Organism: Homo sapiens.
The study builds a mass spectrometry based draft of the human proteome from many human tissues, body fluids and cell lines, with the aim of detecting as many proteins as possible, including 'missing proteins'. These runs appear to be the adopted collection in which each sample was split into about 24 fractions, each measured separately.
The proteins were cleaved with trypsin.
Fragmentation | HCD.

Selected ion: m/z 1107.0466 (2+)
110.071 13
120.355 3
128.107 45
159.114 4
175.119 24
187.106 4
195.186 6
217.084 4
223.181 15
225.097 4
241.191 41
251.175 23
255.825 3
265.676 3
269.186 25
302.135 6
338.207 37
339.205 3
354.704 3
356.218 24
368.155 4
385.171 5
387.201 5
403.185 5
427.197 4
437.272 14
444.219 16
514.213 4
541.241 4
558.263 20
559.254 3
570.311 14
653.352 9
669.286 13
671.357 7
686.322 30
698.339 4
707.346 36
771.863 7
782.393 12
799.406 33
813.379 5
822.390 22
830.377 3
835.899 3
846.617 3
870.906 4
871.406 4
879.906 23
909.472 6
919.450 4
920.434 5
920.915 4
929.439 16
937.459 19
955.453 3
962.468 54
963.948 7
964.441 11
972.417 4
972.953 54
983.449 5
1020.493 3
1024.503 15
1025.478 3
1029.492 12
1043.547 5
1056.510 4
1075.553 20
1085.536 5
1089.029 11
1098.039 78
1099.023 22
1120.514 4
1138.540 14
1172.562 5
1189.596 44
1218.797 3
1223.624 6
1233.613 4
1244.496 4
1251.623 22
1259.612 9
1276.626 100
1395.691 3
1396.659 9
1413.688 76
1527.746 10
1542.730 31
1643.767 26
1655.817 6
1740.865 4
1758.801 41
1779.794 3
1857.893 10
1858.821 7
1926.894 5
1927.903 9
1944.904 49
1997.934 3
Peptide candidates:
- (+42.01)-LISVDTEHSNIYLQNGPDR - near certain
Formula: C95H149N27O34 | Calculated mass: 2212.0760 Da | Intensity explained: 87% | Source protein: Ceruloplasmin (CP, P00450) | Species: Homo sapiens | Measured neutral mass: 2212.079 Da | Order taken from the database: P17-D18
Matched peaks:
mz,ion
175.12,y(1)+
387.20,y(3)+
444.22,y(4)+
558.26,y(5)+
686.32,y(6)+
799.41,y(7)+
962.47,y(8)+
1075.55,y(9)+
1189.60,y(10)+
1276.63,y(11)+
1413.69,y(12)+
707.35,y(12)++
1542.73,y(13)+
771.86,y(13)++
1643.77,y(14)+
822.39,y(14)++
1758.80,y(15)+
879.91,y(15)++
929.44,y(16)++
1944.90,y(17)+
972.95,y(17)++
1029.49,y(18)++
269.19,b(2)+
356.22,b(3)+
570.31,b(5)+
671.36,b(6)+
937.46,b(8)+
1024.50,b(9)+
1138.54,b(10)+
1251.62,b(11)+
1655.82,b(14)+
427.20,y(4)-NH3+
541.24,y(5)-NH3+
1172.56,y(10)-NH3+
1259.61,y(11)-NH3+
698.34,y(12)-H2O++
813.38,y(14)-H2O++
870.91,y(15)-H2O++
920.43,y(16)-H2O++
1926.89,y(17)-H2O+
963.95,y(17)-H2O++
964.44,y(17)-NH3++
1020.49,y(18)-H2O++
251.18,b(2)-H2O+
338.21,b(3)-H2O+
437.27,b(4)-H2O+
653.35,b(6)-H2O+
782.39,b(7)-H2O+
919.45,b(8)-H2O+
1233.61,b(11)-H2O+
128.11,a(1)+
241.19,a(2)+
909.47,a(8)+
1223.62,a(11)+
1098.04,prec-H2O++
159.11,int SV-CO
187.11,int SV
217.08,int DT
225.10,int HS
302.14,int SVD
368.16,int TEH
403.19,int SVDT
110.07,Imm-H
871.41,y(15)-H2O++ 13C
1927.90,y(17)-H2O+ 13C